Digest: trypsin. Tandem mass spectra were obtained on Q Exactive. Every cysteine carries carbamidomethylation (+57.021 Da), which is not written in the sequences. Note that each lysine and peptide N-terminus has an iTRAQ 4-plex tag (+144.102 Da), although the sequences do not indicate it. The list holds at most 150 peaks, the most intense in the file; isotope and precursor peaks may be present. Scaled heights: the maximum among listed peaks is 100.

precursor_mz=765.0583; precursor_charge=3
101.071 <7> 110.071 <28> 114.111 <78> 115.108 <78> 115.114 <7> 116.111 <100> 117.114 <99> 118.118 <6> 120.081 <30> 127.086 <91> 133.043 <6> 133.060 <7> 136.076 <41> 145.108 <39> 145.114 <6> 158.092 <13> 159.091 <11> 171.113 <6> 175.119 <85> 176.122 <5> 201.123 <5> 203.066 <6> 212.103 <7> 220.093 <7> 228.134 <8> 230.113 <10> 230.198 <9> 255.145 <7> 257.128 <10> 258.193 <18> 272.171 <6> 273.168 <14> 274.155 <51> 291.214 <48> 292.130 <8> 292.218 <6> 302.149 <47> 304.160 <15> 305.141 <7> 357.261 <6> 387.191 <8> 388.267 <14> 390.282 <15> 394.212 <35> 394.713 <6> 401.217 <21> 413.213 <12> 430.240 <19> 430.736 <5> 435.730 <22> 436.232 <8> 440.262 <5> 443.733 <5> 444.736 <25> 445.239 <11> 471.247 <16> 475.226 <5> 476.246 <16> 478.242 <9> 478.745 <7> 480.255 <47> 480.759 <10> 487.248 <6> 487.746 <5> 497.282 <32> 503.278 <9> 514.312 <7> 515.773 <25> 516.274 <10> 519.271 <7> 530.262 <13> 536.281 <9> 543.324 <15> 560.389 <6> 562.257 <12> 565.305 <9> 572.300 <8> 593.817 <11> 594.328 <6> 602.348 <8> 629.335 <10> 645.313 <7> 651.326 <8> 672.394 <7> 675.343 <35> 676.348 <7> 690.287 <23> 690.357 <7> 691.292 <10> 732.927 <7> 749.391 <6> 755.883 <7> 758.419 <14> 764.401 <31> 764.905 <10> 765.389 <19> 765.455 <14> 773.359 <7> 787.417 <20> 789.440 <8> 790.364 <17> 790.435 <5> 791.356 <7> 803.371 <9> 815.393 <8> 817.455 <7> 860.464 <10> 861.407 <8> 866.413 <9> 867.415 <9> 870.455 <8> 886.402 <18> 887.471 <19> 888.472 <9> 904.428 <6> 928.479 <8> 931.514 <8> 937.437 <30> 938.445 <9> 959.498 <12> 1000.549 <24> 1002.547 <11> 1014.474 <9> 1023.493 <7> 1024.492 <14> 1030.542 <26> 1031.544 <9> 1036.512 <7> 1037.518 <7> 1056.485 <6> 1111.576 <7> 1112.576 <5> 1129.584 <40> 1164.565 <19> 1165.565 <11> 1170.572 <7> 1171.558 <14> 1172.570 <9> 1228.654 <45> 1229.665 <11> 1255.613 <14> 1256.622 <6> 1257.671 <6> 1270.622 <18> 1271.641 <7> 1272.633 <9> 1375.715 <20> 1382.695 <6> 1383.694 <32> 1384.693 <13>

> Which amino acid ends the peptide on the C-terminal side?
Arginine, written R.

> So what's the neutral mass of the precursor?
2292.153 Da. Working: subtract the proton mass 1.00728 from the m/z, then multiply by 3.

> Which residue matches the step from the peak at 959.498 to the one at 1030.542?
Between the peaks lies a gap of 71.044, matching alanine (A), for which the residue mass is 71.037.

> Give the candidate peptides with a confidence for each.
RGTGGVDTAAVGAVFDISNADR (0.99)

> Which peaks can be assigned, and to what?
114.111 reporter ion, 115.108 reporter ion, 115.114 reporter ion, 116.111 reporter ion, 117.114 reporter ion, 118.118 reporter ion 13C, 120.081 immonium F, 145.108 intact tag, 158.092 y1-NH3, 175.119 y1, 176.122 y1 13C, 228.134 int. AVG, 394.212 b7²⁺, 394.713 b7²⁺ 13C, 435.730 b8-H2O²⁺, 436.232 b8-H2O²⁺ 13C, 444.736 b8²⁺, 445.239 b8²⁺ 13C, 471.247 b9-H2O²⁺, 475.226 y4, 480.255 b9²⁺, 480.759 b9²⁺ 13C, 515.773 b10²⁺, 516.274 b10²⁺ 13C, 562.257 y5, 565.305 b11²⁺, 593.817 b12²⁺, 629.335 b13²⁺, 672.394 b6, 675.343 y6, 676.348 y6 13C, 787.417 b7, 790.364 y7, 870.455 b8-H2O, 937.437 y8, 938.445 y8 13C, 959.498 b9, 1002.547 a10, 1030.542 b10, 1031.544 b10 13C, 1036.512 y9, 1037.518 y9 13C, 1164.565 y11, 1165.565 y11 13C, 1229.665 a13, 1257.671 b13

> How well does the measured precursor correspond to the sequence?
The theoretical m/z is 765.0600, which gives an error of -2.2 ppm.